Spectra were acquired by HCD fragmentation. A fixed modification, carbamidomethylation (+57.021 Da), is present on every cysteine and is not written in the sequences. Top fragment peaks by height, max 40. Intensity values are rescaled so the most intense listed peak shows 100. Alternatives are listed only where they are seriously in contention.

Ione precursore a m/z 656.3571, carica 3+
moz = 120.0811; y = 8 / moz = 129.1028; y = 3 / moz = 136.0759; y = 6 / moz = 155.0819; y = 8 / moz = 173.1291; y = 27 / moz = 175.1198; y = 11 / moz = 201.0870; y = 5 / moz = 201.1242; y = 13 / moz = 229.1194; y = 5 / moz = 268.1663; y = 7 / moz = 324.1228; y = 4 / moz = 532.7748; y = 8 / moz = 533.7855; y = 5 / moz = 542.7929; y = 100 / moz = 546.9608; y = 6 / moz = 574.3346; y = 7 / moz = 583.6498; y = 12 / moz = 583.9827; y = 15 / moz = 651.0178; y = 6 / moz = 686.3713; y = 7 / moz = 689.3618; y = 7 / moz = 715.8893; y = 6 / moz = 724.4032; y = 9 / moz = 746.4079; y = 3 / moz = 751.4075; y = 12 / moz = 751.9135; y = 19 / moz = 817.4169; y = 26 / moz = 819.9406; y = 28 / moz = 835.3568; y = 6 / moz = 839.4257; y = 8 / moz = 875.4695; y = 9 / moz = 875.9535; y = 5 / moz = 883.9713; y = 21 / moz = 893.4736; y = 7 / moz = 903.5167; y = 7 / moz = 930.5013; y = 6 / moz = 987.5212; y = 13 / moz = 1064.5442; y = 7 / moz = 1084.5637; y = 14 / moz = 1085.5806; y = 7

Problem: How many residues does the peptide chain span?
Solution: It contains 17 residues.

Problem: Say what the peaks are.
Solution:
- y1 +R, 175.1198
- y6, 724.4032
- y7 +D, 839.4257
- y9 +PQ, 1064.5442
- y9++, 532.7748
- y12++ +RPL, 715.8893
- y13++ +A, 751.4075
- y14++ +H, 819.9406
- y14+++, 546.9608
- y15++ +Q, 883.9713
- b2 +SI, 201.1242
- b8, 903.5167
- y15-NH3++, 875.4695
- a2, 173.1291
- imm Y, 136.0759
- y13++ isotope, 751.9135

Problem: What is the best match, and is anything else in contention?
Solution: SIQHARPLPQDSYTVVR 99%